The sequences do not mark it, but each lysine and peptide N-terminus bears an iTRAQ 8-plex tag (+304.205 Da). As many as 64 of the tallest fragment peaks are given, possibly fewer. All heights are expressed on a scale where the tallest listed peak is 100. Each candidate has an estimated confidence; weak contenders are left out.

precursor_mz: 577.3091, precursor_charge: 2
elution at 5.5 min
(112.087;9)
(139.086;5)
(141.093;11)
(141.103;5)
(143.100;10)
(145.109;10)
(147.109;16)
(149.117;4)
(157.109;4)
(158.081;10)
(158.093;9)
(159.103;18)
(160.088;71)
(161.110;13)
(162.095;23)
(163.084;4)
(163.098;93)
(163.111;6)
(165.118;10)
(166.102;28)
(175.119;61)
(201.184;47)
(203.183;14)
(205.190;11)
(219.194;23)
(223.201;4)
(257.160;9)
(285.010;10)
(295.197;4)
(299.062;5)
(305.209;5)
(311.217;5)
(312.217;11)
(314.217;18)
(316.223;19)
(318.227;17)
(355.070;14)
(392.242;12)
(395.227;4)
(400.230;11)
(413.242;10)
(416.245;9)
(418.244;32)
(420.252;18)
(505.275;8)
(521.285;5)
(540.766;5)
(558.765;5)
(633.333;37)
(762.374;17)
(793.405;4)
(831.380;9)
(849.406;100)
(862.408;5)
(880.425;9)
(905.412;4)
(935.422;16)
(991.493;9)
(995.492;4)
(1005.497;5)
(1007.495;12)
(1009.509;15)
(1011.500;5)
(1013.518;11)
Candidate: SEGASGSVR
Certainty: firm
Molecular formula: C39[13C]7H80N15[15N]O18; Error: -0.5 ppm; Explained intensity: 23%; Bonds covered: 7 of 8; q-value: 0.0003; Protein: Caskin-1-like (A0A3Q1FTD8); Residues: 810-818
Peak assignments: 175.119 -> y1 +R, 418.244 -> y4 +GSV, 505.275 -> y5 +S, 633.333 -> y7 +GA, 762.374 -> y8 +E, 392.242 -> b1 +S, 521.285 -> b2 +E, 793.405 -> b6, 880.425 -> b7 +S, 157.109 -> y1-H2O, 158.093 -> y1-NH3, 257.160 -> y2-NH3, 400.230 -> y4-H2O, 862.408 -> b7-H2O, 112.087 -> immonium R-NH3

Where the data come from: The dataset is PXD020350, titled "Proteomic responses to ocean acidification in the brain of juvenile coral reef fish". The sample comes from Acanthochromis polyacanthus. Experimental condition: material: whole brain; time: juvenile, 5 weeks old; extract: protein, tryptic peptides, SCX fractionated; mixed channels: control and elevated CO2 (short-term, long-term, inter-generational) for sensitive and tolerant parental phenotypes. The protease used was trypsin. Spectra were acquired on Q Exactive HF.